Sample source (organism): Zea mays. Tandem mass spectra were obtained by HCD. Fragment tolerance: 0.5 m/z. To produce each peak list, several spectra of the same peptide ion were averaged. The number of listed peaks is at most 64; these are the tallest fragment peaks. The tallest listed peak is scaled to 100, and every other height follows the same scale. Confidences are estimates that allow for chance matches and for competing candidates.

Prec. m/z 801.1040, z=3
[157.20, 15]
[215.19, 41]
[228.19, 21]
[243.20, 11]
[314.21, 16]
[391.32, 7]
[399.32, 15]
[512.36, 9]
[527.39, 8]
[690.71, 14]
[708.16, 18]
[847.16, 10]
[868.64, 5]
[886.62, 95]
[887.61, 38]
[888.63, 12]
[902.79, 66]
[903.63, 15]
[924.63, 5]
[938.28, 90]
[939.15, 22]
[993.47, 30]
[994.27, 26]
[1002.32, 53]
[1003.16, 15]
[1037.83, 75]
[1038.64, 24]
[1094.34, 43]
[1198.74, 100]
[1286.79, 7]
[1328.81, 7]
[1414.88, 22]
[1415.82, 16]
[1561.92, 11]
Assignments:
  391.32 y3
  886.62 y8
  1198.74 y11
  1414.88 y13
  708.16 y13++
  1561.92 y14
  902.79 y16++
  938.28 y17++
  1002.32 y18++
  1037.83 y19++
  1094.34 y20++
  215.19 b2
  399.32 b4
  527.39 b5
  157.20 y1-H2O
  868.64 y8-H2O
  887.61 y8 13C
  1415.82 y13 13C
Best candidate: LTLAQALEFSEPSKPTVVVDTR
ID confidence: 90%
Modifications: none
Elemental formula: C107H177N27O35
Intensity explained: 75%
Residues the ladder does not order: L1-T2, L7-E8, S10-E11, P12-K14, P15-V19, D20-R22